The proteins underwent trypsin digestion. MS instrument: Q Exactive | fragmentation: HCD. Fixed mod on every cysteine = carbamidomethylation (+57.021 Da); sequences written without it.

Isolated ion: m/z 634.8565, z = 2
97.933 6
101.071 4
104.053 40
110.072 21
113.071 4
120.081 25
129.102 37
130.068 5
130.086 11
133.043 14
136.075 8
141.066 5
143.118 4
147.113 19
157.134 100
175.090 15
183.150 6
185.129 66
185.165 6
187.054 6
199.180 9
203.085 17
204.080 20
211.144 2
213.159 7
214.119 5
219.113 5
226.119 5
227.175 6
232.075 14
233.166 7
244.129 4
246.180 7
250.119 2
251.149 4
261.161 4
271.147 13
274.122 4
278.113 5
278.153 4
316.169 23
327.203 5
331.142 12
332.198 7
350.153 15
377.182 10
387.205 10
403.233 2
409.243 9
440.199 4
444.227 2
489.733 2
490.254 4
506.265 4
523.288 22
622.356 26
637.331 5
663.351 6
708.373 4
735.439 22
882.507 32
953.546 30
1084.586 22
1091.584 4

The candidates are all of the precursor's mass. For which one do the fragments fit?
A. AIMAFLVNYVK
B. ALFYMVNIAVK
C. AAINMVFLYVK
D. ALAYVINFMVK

(A)
Matched b and y ion counts: 12 for A, 5 for B, 3 for C and 4 for D.

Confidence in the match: high
Fragment matches: {"104.05": "imm. M", "120.08": "imm. F", "129.10": "y1-H2O", "130.09": "y1-NH3", "136.08": "imm. Y", "147.11": "y1", "157.13": "a2", "175.09": "int. MA-CO", "185.13": "b2", "185.17": "int. LV-CO", "203.09": "int. MA", "213.16": "int. LV", "214.12": "int. VN", "219.11": "int. AF", "233.17": "int. FL-CO", "246.18": "y2", "250.12": "int. NY-CO", "261.16": "int. FL", "278.11": "int. NY", "316.17": "b3", "327.20": "int. LVN", "332.20": "int. AFL", "350.15": "int. MAF", "377.18": "int. VNY", "387.21": "b4", "409.24": "y3", "506.27": "y4-NH3", "523.29": "y4", "622.36": "y5", "735.44": "y6", "882.51": "y7", "953.55": "y8", "1084.59": "y9"}